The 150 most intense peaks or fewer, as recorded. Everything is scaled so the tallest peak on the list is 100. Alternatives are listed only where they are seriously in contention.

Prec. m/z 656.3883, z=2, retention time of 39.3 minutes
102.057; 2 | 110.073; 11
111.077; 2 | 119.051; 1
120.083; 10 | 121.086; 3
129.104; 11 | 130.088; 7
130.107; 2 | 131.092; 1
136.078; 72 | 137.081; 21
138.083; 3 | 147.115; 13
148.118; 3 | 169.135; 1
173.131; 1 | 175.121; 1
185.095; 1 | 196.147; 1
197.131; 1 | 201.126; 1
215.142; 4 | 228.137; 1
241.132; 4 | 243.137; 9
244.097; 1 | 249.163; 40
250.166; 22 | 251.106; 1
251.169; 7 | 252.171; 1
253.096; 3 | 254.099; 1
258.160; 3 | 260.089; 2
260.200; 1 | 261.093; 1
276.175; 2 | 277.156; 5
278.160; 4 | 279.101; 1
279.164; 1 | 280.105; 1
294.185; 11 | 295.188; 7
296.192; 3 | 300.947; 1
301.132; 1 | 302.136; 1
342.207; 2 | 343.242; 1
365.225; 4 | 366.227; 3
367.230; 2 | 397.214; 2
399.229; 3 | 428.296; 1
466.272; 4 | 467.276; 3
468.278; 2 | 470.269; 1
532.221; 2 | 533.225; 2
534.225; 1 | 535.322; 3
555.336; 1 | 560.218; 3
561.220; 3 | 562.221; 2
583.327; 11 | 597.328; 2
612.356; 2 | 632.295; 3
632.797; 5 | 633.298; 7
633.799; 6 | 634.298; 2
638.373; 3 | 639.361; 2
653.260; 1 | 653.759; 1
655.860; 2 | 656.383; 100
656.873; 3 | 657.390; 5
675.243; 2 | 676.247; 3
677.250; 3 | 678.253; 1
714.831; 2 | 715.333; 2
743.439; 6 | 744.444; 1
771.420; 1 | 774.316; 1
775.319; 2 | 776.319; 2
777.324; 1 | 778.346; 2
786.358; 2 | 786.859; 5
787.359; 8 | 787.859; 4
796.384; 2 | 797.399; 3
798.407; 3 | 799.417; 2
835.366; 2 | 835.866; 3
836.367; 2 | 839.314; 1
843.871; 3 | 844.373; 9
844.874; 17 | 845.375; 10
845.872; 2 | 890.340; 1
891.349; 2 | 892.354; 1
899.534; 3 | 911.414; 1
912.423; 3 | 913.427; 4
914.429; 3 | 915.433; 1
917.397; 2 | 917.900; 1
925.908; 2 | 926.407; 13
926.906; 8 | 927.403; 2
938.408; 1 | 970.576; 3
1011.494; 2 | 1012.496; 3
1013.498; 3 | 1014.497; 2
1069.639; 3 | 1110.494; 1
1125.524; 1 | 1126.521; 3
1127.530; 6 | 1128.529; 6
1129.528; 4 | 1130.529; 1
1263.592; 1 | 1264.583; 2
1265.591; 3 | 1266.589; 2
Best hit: LEVAGVPKEELK (very high)
Mods: none | Elemental formula: C59H102N14O19 | Precursor mass error: +13.3 ppm | Share of listed intensity explained: 11% | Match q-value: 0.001 | Observed mass: 1310.762 Da
Ion assignments: 147.115 y1, 129.104 y1-H2O, 243.137 b2, 130.088 y1-NH3, 743.439 y6, 215.142 a2, 970.576 y9, 899.534 y8, 1069.639 y10, 148.118 y1 iso1, 535.322 y10 2+, 342.207 b3, 130.107 y1-H2O iso1, 102.057 imm(E), 260.200 y2, 744.444 y6 iso1, 131.092 y1-NH3 iso1, 470.269 b5

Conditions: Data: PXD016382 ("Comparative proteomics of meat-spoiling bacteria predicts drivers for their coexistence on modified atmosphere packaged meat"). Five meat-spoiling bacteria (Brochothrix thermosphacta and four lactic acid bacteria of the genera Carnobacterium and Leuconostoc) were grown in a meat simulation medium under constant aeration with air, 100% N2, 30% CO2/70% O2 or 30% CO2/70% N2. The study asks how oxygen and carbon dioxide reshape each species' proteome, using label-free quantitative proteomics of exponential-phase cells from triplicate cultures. Conditions of this sample: material: bacterial cells; medium: meat simulation medium; time: exponential growth phase. For digestion, trypsin was used. MS2 spectra: HCD, acquired on Q Exactive HF-X.